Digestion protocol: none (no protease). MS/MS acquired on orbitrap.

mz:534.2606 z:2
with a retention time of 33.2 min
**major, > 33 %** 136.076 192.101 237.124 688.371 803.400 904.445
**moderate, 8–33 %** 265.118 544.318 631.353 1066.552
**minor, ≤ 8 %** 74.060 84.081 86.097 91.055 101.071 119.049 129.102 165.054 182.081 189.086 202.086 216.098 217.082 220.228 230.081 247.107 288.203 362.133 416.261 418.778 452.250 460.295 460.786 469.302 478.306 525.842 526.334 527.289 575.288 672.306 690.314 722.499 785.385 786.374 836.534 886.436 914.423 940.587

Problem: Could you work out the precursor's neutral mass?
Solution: First m/z − 1.00728, then × 2: 1066.507 Da.

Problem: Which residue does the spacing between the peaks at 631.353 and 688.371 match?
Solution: gap=57.018; residue=glycine (G); residue mass=57.021

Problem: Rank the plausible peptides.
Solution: YTDGSQQRL
Reliability: near certain, 99%

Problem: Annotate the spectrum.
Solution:
  74.060 T immonium
  86.097 L/I immonium
  101.071 Q immonium
  136.076 Y immonium
  189.086 internal TD-CO
  216.098 internal SQ
  217.082 internal TD
  237.124 a2
  247.107 b2-H2O
  265.118 b2
  288.203 y2
  362.133 b3-H2O
  416.261 y3
  527.289 y4-NH3
  544.318 y4
  631.353 y5
  688.371 y6
  785.385 y7-H2O
  786.374 y7-NH3
  803.400 y7
  886.436 y8-H2O
  904.445 y8

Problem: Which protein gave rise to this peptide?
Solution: Microtubule-associated tumor suppressor 1 (MTUS1, Q9ULD2), residues 275 to 283.

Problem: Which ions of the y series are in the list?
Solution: y2, y3, y4, y5, y6, y7 and y8.